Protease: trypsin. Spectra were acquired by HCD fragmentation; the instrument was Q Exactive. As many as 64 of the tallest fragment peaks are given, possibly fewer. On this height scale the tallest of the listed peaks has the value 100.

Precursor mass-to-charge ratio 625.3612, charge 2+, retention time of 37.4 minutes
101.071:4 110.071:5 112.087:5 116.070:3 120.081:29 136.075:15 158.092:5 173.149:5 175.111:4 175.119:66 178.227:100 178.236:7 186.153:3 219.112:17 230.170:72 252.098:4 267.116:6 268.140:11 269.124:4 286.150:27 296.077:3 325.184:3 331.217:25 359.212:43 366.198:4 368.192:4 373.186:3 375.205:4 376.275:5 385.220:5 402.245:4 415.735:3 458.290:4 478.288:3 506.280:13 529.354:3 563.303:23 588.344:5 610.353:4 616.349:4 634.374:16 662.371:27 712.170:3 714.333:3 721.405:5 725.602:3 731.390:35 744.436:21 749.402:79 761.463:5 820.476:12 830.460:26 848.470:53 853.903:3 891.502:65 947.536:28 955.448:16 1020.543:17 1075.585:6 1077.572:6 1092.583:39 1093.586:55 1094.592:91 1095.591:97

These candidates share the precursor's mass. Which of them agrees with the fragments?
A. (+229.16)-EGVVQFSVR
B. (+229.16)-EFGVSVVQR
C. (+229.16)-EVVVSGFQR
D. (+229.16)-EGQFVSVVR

Answer: B, (+229.16)-EFGVSVVQR. The b and y ions that match come to 4 for A, 12 for B, 6 for C and 4 for D.

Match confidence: very high, 99%
Peak identities: {"749.402": "b5", "230.170": "cleaved tag", "175.119": "y1", "891.502": "y8", "848.470": "b6", "359.212": "b1", "731.390": "b5-H2O", "120.081": "imm(F)", "947.536": "b7", "286.150": "y2-NH3", "662.371": "b4", "830.460": "b6-H2O", "331.217": "a1", "563.303": "b3", "744.436": "y7", "634.374": "a4", "506.280": "b2", "820.476": "a6", "385.220": "y3-NH3", "588.344": "y5", "721.405": "a5", "158.092": "y1-NH3", "112.087": "imm(R-NH3)", "101.071": "imm(Q)", "402.245": "y3", "616.349": "precursor-H2O^2", "478.288": "a2"}